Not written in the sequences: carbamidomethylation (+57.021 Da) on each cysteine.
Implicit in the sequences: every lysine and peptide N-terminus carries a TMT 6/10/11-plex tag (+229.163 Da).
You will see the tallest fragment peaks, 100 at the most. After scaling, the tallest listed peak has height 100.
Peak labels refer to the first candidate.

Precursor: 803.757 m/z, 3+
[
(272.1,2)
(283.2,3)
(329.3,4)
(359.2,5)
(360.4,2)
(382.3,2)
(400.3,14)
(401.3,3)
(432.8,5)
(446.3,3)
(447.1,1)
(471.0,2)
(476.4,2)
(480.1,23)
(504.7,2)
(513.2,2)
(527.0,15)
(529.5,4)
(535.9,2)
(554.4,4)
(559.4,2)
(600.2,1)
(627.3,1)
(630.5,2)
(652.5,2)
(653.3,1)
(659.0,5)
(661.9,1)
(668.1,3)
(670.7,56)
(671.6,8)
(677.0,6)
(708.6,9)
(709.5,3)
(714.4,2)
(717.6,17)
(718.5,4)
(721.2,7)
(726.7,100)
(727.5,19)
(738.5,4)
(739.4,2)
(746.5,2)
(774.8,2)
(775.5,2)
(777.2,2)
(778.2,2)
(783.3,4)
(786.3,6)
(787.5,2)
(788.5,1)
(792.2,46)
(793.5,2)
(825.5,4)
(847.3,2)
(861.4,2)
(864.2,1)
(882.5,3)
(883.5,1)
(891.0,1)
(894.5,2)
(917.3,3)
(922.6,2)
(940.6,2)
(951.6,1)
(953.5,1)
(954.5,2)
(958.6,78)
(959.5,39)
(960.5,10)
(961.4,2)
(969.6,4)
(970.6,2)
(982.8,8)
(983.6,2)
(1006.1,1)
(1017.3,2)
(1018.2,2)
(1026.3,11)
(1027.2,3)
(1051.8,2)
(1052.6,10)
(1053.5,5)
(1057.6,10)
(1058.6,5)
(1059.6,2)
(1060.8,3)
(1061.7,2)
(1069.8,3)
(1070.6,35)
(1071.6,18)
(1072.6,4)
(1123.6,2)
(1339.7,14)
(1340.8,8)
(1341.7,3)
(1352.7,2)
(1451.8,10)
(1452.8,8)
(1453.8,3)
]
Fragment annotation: y_2 at 272.1, y_3 at 359.2, y_4 at 446.3, y_5 at 559.4, y_6 at 630.5, y_10 at 958.6, y_10++ at 480.1, y_11 at 1057.6, y_11++ at 529.5, y_14 at 1339.7, y_14++ at 670.7, y_15++ at 721.2, b_1 at 329.3, b_2 at 400.3, b_4 at 554.4, b_6 at 738.5, b_7 at 825.5, b_8 at 882.5, b_9 at 969.6, b_10 at 1070.6, b_13++ at 677.0, b_14 at 1451.8, b_14++ at 726.7, b_21++ at 1026.3, b_22++ at 1069.8, b_2-H2O at 382.3, b_10-H2O at 1052.6, b_21-H2O++ at 1017.3, b_14-H2O++ or y_7 at 717.6, b_2 isotope at 401.3, b_6 isotope at 739.4, b_8 isotope at 883.5, y_10 isotope at 959.5, b_9 isotope at 970.6, b_10-H2O isotope at 1053.5, y_11 isotope at 1058.6, b_10 isotope at 1071.6, y_14 isotope at 1340.8, b_14 isotope at 1452.8
Sequence: VAPGPSSGSTPGQVPGSSALSSPR (prob. 0.99)
PTMs: only the fixed ones | Intensity explained: 70% | Protein's organism: Homo sapiens | Residues the ladder does not order: P3-G4, P5-S6, P11-Q13, P15-S18, P23-R24

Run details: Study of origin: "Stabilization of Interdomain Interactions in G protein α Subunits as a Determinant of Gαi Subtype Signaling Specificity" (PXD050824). The biological source of the sample is Homo sapiens. Digestion: trypsin. These are CID spectra acquired on Orbitrap Fusion. Fragments were measured at unit resolution, so match them within 0.5 m/z.